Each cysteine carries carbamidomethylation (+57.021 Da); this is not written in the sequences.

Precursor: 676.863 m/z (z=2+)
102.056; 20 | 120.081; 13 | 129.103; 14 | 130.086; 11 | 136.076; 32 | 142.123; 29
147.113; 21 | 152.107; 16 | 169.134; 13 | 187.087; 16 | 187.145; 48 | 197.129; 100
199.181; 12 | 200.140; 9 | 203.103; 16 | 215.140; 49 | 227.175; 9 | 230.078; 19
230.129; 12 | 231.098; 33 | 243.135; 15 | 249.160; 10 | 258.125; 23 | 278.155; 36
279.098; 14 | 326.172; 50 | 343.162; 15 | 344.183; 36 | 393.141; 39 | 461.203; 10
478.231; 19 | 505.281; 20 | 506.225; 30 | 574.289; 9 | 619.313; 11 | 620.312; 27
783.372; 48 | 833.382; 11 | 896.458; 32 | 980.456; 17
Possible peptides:
1. LTELLYDNIMK: secure, 99%
Monoisotopic mass: 1351.7057 Da
Intensity explained: 77%
Cleavages seen: 8 of 10
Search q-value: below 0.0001
Measured neutral mass: 1351.711 Da
Fragment assignments:
E immonium: 102.06
y1-H2O: 129.10
y1-NH3: 130.09
Y immonium: 136.08
y1: 147.11
a2: 187.15
b2-H2O: 197.13
LL-CO internal: 199.18
TE-CO internal: 203.10
b2: 215.14
LL internal: 227.18
DN internal: 230.08
TE internal: 231.10
EL internal: 243.14
y2: 278.16
YD internal: 279.10
b3-H2O: 326.17
DNI internal: 343.16
b3: 344.18
YDN internal: 393.14
y4: 505.28
LYDN internal: 506.23
y5: 620.31
y6: 783.37
y7: 896.46

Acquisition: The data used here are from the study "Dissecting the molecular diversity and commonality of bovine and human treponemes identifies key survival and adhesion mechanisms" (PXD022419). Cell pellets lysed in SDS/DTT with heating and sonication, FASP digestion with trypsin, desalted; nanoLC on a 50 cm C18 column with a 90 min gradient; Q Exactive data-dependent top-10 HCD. Proteins were subjected to digestion with trypsin. Run on Q Exactive.